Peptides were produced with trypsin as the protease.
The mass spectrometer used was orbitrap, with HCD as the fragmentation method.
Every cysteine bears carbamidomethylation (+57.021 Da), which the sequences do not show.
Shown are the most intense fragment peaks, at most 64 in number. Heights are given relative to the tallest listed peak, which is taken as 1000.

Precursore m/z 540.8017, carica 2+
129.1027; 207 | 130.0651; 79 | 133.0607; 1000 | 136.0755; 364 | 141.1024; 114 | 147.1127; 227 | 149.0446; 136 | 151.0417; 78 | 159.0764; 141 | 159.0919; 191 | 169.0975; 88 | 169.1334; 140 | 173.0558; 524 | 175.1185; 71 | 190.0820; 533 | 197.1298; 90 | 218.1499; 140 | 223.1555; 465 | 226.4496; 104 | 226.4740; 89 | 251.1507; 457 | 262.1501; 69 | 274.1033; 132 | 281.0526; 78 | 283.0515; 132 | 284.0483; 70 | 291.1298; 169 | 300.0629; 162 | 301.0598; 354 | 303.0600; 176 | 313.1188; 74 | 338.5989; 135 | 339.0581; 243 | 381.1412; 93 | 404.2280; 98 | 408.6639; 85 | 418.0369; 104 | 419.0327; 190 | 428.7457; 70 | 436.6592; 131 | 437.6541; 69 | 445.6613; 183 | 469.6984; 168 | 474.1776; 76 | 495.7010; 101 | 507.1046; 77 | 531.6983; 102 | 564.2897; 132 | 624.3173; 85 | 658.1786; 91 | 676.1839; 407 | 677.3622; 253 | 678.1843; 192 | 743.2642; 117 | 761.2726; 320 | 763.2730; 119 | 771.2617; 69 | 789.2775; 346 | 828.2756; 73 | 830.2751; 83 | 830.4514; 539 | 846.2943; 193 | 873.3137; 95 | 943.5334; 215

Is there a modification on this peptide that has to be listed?
Nope.

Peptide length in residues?
It contains 10 residues.

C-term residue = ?
Lysine [K].

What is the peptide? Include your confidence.
HLGGAQIWAK (99%)

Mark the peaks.
830.4514 y8, 223.1555 a2, 251.1507 b2, 147.1127 y1, 943.5334 y9, 129.1027 y1-H2O, 159.0919 Imm-W, 218.1499 y2, 564.2897 b6, 404.2280 y3

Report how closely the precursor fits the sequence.
Compared with the calculated m/z (540.8011), the error amounts to +1.1 ppm.

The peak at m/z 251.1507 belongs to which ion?
m/z 251.1507, ion b2, the first 2 residues (HL), charge 1+.